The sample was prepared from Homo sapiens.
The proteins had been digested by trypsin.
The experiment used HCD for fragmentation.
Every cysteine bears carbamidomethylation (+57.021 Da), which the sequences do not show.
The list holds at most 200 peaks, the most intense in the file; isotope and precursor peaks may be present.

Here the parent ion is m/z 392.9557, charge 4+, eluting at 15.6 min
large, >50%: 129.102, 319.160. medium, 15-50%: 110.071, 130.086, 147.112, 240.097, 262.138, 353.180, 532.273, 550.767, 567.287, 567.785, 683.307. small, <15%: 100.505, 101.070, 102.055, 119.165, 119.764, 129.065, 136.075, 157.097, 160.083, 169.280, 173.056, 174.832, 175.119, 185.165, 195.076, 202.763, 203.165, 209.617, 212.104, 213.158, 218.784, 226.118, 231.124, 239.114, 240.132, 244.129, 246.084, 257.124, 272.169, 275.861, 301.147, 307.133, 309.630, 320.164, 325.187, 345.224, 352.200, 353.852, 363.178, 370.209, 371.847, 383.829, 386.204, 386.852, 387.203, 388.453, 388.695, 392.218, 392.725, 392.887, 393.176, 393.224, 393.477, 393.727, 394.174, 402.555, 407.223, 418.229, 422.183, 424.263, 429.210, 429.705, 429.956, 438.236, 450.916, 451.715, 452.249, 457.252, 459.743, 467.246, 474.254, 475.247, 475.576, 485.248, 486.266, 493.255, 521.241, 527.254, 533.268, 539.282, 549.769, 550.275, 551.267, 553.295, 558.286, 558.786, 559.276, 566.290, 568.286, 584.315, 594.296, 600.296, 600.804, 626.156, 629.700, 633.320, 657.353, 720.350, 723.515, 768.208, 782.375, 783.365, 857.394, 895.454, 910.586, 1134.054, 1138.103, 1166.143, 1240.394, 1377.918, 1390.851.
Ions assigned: 147.112 [y1], 262.138 [y2], 319.160 [y3], 160.083 [y3^2], 418.229 [y4], 209.617 [y4^2], 475.247 [y5], 532.273 [y6], 633.320 [y7], 720.350 [y8], 429.210 [y9^2], 493.255 [y10^2], 550.767 [y11^2], 600.296 [y12^2], 438.236 [y13^3], 257.124 [b2], 370.209 [b3], 129.102 [y1-H2O], 130.086 [y1-NH3], 244.129 [y2-H2O], 301.147 [y3-H2O], 239.114 [b2-H2O], 240.097 [b2-NH3], 352.200 [b3-H2O], 353.180 [b3-NH3], 452.249 [b4-NH3], 566.290 [b5-H2O], 459.743 [b8-H2O^2], 101.070 [a1], 388.453 [parent-H2O^4], 388.695 [parent-NH3^4], 157.097 [internal-GV], 173.056 [internal-GD], 185.165 [internal-LV-CO], 213.158 [internal-LV], 110.071 [Imm-H], 320.164 [y3+i], 551.267 [y11^2+i]
Best candidate: QQLVDKHSTGGVGDK
How sure: 99%
PTMs: none
Chemical formula: C65H109N21O24
Monoisotopic mass: 1567.7954 Da
Matched intensity: 53%
Backbone bonds with an ion: 13 of 14
Protein: Thymidine phosphorylase (TYMP, P19971)
Position in protein: 110-124
Protein's organism: Homo sapiens
Measured neutral mass: 1567.794 Da